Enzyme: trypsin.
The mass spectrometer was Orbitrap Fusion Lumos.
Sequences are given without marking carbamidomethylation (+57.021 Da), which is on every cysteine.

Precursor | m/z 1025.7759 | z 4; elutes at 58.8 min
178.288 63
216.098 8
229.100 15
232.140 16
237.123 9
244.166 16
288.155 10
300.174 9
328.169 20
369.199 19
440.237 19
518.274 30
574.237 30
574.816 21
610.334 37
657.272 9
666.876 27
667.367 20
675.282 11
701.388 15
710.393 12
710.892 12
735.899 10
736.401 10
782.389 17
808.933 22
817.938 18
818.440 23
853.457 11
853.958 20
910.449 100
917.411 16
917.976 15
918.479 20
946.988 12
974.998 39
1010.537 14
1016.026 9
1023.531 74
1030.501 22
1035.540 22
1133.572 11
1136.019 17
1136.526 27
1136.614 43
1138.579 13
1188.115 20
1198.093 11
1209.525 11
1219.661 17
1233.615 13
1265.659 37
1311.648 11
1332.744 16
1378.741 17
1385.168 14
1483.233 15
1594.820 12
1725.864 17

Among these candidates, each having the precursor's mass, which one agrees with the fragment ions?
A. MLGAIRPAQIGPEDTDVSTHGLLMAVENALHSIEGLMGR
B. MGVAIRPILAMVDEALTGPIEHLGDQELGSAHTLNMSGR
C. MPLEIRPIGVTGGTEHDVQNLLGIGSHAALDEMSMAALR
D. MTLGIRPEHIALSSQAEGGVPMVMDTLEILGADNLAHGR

It is D, MTLGIRPEHIALSSQAEGGVPMVMDTLEILGADNLAHGR.

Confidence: very strong, 99%
Peak annotations: 232.14 is y2; 369.20 is y3; 440.24 is y4; 667.37 is y6; 782.39 is y7; 910.45 is y9; 1023.53 is y10; 1136.61 is y11; 1265.66 is y12; 1378.74 is y13; 1594.82 is y15; 1725.86 is y16; 1133.57 is y22^2+; 1198.09 is y23^2+; 1233.62 is y24^2+; 1035.54 is b9; 518.27 is b9^2+; 574.82 is b10^2+; 1219.66 is b11; 610.33 is b11^2+; 1332.74 is b12; 666.88 is b12^2+; 710.39 is b13^2+; 817.94 is b15^2+; 853.46 is b16^2+; 917.98 is b17^2+; 975.00 is b19^2+; 1138.58 is b22^2+; 1188.12 is b23^2+; 328.17 is b3-H2O; 701.39 is b13-H2O^2+; 808.93 is b15-H2O^2+; 1016.03 is b20-NH3^2+; 216.10 is internal-SQ; 229.10 is internal-PM; 288.16 is internal-LSS; 574.24 is internal-PMVMD; 675.28 is internal-PMVMDT; 710.89 is b13^2+ iso1; 818.44 is b15^2+ iso1; 853.96 is b16^2+ iso1; 918.48 is b17^2+ iso1